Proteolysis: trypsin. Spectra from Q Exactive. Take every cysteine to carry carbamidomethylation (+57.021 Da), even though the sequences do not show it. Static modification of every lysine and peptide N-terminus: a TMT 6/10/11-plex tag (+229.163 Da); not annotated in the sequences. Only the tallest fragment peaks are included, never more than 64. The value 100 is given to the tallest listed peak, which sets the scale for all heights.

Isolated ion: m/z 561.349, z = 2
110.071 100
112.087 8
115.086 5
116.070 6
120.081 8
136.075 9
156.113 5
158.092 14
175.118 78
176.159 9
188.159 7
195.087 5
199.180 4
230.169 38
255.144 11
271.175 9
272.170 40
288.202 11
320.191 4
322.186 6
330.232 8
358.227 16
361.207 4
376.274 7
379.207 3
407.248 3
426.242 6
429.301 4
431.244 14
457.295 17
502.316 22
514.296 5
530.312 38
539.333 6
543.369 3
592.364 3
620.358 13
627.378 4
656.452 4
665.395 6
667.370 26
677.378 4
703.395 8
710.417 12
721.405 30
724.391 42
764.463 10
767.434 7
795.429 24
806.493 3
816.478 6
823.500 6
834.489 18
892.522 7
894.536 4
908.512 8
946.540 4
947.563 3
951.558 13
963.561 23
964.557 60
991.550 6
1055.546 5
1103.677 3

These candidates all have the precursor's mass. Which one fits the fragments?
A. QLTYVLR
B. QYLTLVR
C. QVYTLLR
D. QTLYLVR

Answer: C
Matched b and y ion counts: 6 for A, 4 for B, 10 for C and 4 for D.

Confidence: near certain
Peak annotations:
mz,ion
112.09,Imm-R-NH3
136.08,Imm-Y
158.09,y1-NH3
175.12,y1
230.17,tag ion
271.18,y2-NH3
288.20,y2
330.23,a1
358.23,b1
429.30,a2
457.30,b2
592.36,a3
620.36,b3
665.40,y5
703.40,b4-H2O
721.41,b4
764.46,y6
806.49,a5
816.48,b5-H2O
834.49,b5
947.56,b6